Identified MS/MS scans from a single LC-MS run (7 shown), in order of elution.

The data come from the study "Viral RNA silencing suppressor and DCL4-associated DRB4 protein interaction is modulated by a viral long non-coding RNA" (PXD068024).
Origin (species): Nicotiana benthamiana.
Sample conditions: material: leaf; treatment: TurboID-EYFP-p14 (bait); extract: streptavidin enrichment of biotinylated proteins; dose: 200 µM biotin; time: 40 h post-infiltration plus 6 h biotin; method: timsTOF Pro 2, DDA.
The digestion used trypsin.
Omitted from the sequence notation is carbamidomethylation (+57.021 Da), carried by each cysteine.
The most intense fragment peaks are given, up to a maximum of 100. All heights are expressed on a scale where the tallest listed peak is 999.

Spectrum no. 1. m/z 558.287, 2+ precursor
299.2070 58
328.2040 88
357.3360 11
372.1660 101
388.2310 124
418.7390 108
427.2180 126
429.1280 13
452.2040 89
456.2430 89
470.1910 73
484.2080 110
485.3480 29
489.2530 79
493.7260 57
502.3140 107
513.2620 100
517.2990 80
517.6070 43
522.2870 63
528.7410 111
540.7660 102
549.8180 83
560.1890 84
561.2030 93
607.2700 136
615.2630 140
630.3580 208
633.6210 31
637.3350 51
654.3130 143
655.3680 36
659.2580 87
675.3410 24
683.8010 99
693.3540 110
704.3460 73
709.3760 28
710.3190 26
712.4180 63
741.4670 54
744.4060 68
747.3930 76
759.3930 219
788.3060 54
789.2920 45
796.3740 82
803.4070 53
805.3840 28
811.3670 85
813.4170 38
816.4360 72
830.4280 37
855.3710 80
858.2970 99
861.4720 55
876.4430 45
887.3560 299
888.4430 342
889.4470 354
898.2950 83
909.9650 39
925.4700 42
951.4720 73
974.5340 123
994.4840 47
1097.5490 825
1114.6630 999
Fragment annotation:
- y3, 388.2310
- y5, 630.3580
- y7, 888.4430
- b5, 615.2630
- y7 M+1, 889.4470
Leading candidate: QVEEELNVR
Confidence: probable
Chemical formula: C46H78N14O18

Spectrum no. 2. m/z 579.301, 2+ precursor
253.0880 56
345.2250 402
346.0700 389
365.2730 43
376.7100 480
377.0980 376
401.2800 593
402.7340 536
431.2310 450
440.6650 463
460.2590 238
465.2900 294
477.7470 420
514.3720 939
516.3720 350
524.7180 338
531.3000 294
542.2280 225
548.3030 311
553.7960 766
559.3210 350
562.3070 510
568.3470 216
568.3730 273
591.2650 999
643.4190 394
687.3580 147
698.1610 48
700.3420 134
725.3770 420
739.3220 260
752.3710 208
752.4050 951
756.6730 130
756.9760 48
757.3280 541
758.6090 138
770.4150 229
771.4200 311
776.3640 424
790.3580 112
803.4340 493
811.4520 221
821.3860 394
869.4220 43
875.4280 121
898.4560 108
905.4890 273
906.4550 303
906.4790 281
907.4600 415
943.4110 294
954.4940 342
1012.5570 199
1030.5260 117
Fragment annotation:
- y3, 401.2800
- y4, 514.3720
- y5, 643.4190
- y6, 803.4340
- b6, 757.3280
- b6-H2O, 739.3220
Leading candidate: [Gln->pyro-Glu]-QKDCEILIR
Confidence: probable
Chemical formula: C49H84N14O16S

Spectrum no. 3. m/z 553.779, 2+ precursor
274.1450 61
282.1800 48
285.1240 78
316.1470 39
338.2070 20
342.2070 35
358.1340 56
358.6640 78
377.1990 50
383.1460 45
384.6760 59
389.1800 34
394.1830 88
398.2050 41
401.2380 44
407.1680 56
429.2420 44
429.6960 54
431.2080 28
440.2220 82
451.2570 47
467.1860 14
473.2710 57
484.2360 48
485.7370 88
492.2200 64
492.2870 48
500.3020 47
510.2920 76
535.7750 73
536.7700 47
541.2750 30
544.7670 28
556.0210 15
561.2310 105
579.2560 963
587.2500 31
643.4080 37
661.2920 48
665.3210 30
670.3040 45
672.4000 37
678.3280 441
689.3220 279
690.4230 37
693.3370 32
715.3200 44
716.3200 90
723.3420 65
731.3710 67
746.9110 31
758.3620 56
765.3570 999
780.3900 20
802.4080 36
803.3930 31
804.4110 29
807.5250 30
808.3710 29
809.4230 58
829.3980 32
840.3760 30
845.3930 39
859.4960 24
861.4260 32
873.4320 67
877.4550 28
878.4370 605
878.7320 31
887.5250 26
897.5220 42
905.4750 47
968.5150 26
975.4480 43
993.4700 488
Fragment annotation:
- y3, 377.1990
- y4, 492.2200
- y5, 579.2560
- y6, 678.3280
- y7, 765.3570
- y8, 878.4370
- y9, 993.4700
- b3, 342.2070
- b4, 429.2420
- y6-NH3, 661.2920
- y8-NH3, 861.4260
- y8-NH3++, 431.2080
- y9-H2O, 975.4480
- b5-H2O, 510.2920
- a4, 401.2380
- precursor-H2O++, 544.7670
Leading candidate: IDISVSDAMR
Confidence: secure
Chemical formula: C45H79N13O17S

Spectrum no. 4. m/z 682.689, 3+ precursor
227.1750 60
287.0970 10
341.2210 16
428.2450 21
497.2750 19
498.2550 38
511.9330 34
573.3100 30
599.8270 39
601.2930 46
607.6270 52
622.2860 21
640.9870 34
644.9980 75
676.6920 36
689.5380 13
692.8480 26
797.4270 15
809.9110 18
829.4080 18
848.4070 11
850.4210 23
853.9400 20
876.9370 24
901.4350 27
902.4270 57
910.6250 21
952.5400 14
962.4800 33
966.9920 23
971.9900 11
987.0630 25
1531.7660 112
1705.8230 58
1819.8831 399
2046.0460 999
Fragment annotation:
- y8, 829.4080
- y11++, 599.8270
- y13++, 692.8480
- y14, 1531.7660
- y15++, 809.9110
- y16, 1705.8230
- y17, 1819.8831
- y18++, 966.9920
- y18+++, 644.9980
- b2, 227.1750
- b3, 341.2210
- b4, 428.2450
- b8, 848.4070
- y17-H2O++, 901.4350
- b5-H2O, 497.2750
- b5-NH3, 498.2550
- precursor-H2O+++, 676.6920
- precursor, 2046.0460
Leading candidate: LINSSFADLQKPQGDLDGK
Confidence: probable
Chemical formula: C89H144N24O31

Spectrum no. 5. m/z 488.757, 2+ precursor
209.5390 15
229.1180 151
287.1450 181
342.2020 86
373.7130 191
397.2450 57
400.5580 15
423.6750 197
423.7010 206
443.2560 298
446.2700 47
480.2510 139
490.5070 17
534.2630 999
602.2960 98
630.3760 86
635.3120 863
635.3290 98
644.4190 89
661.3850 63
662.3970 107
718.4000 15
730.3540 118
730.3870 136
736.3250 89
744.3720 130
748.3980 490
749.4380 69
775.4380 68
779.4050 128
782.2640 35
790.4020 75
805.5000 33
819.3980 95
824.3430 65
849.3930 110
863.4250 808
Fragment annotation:
- y4, 534.2630
- y5, 635.3120
- y6, 748.3980
- y7, 863.4250
- b2, 229.1180
- b3, 342.2020
- y6-H2O, 730.3870
- y7-NH3++, 423.7010
Leading candidate: IDLTPFRD
Confidence: secure
Chemical formula: C44H69N11O14

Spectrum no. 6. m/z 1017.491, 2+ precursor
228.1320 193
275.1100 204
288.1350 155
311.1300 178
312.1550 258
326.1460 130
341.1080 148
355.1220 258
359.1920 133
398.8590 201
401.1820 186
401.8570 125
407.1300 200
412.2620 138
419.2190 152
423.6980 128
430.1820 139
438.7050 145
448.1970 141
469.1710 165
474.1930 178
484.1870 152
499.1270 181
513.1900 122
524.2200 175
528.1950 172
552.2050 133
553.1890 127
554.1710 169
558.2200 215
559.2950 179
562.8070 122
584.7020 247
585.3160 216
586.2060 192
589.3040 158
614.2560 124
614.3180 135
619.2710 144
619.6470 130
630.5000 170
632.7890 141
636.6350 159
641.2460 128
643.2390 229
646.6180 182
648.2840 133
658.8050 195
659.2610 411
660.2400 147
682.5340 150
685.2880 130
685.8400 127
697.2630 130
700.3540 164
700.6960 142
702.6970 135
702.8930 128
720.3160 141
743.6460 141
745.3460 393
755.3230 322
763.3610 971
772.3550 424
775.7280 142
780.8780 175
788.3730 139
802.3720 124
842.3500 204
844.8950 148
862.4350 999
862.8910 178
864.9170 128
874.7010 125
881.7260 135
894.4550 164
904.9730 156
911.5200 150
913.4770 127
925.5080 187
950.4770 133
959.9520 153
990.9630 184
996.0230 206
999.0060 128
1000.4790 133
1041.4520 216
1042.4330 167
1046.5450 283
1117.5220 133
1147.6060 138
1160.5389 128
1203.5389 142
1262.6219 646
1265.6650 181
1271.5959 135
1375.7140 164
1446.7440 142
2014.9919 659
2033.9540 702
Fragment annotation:
- y3, 359.1920
- y7, 763.3610
- y8, 862.4350
- y10, 1046.5450
- y11, 1147.6060
- y12, 1262.6219
- y13, 1375.7140
- y14, 1446.7440
- b6, 659.2610
- b7, 772.3550
- b12, 1271.5959
- y7-H2O, 745.3460
- y9-CH4SO, 911.5200
- b6-H2O, 641.2460
- b7-NH3, 755.3230
- b10-H2O, 1041.4520
- b10-NH3, 1042.4330
- precursor, 2033.9540
Leading candidate: TENQDAIDTAIVGM[Oxidation]LSDPK
Confidence: probable
Chemical formula: C84H140N22O34S

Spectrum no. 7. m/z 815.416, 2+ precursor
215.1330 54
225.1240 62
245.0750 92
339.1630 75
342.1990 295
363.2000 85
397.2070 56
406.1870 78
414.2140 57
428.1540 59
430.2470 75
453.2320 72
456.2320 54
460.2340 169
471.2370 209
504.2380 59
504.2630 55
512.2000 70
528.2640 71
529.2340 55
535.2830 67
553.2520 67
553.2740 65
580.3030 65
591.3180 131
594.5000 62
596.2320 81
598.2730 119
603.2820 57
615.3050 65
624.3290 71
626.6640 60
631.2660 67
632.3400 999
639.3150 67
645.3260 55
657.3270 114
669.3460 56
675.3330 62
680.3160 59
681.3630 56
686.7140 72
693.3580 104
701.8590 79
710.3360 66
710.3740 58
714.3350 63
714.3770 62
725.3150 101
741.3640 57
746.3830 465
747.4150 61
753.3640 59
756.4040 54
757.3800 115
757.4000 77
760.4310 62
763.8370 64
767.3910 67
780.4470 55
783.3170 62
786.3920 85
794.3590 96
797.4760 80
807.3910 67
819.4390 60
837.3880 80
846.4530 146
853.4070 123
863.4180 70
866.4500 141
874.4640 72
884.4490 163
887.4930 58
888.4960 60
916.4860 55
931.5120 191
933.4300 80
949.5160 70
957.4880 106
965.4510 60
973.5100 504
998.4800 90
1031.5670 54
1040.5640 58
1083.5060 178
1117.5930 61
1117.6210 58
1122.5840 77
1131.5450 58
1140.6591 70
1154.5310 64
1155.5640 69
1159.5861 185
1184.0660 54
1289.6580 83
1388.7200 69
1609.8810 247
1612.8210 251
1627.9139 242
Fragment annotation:
- y5, 535.2830
- y6, 632.3400
- y7, 746.3830
- y9, 973.5100
- y10, 1159.5861
- y10++, 580.3030
- b3, 342.1990
- b4, 471.2370
- b5, 657.3270
- b7, 884.4490
- b8, 998.4800
- y6-NH3, 615.3050
- b2-H2O, 225.1240
- b4-H2O, 453.2320
- b5-H2O, 639.3150
- b7-H2O, 866.4500
- PPSG internal, 339.1630
- WQV internal, 414.2140
Leading candidate: ELVEWQVNPPSGFK
Confidence: probable
Chemical formula: C76H112N18O22